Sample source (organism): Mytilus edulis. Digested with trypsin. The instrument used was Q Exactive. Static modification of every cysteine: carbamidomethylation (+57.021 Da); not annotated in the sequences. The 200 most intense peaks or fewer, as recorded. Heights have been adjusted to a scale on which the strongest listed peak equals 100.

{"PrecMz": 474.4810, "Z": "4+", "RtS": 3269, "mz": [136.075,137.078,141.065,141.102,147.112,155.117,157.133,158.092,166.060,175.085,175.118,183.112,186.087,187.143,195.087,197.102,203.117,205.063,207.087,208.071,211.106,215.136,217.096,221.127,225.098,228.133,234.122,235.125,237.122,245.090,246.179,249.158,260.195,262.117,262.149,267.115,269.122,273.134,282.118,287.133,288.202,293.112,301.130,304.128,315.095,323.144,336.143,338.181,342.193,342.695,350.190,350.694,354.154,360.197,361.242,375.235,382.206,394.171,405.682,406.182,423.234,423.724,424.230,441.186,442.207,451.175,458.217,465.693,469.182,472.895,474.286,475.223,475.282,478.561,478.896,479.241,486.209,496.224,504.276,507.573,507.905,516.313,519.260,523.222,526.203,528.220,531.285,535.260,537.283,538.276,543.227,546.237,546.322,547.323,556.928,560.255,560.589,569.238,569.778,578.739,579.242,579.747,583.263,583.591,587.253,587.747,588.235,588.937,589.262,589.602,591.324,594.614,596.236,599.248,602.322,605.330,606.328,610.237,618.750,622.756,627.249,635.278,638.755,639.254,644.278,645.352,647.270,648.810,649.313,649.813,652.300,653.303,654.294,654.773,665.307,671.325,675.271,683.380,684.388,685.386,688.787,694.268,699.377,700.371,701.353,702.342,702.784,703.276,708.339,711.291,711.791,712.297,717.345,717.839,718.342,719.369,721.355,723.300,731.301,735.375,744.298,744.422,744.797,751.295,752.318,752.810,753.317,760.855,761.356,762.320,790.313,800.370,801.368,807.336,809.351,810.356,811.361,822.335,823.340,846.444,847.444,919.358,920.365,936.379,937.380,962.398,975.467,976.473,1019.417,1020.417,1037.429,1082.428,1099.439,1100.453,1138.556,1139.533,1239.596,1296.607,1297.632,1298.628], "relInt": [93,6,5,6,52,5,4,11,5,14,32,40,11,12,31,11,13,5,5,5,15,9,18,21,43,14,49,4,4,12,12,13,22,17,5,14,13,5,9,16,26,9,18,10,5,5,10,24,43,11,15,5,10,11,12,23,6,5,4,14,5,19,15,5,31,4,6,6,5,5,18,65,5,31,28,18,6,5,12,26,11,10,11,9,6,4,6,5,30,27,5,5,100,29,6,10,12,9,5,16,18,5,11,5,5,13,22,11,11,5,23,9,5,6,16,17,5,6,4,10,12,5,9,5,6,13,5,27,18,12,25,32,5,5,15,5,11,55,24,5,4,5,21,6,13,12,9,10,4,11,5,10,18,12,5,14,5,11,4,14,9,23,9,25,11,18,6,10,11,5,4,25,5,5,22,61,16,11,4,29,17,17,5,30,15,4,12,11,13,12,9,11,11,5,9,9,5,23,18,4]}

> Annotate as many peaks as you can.
147.112: y1; 260.195: y2; 361.242: y3; 546.322: y5; 683.380: y6; 342.193: y6++; 846.444: y7; 423.724: y7++; 1138.556: y9; 569.778: y9++; 1239.596: y10; 1296.607: y11; 648.810: y11++; 717.345: y12++; 478.561: y12+++; 760.855: y13++; 507.573: y13+++; 594.614: y15+++; 228.133: b2; 479.241: y8-H2O++; 708.339: y12-H2O++; 211.106: b2-NH3; 809.351: b14-H2O++; 269.122: int. GQT-H2O; 282.118: int. SHG; 287.133: int. GQT; 323.144: int. HGQ; 486.209: int. NFSH; 136.075: imm(Y); 137.078: imm(Y) isotope; 342.695: y6++ isotope; 478.896: y12+++ isotope; 507.905: y13+++ isotope; 547.323: y5 isotope; 649.313: y11++ isotope; 649.813: y11++ 2nd isotope; 684.388: y6 isotope; 685.386: y6 2nd isotope; 761.356: y13++ isotope; 847.444: y7 isotope

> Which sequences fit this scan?
LNFSHGTYEYHGQTIK
Probability: 0.99
Alternatives: none close

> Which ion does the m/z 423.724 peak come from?
The ion at m/z 423.724 is y7++, corresponding to the last 7 residues (YHGQTIK), charge 2+.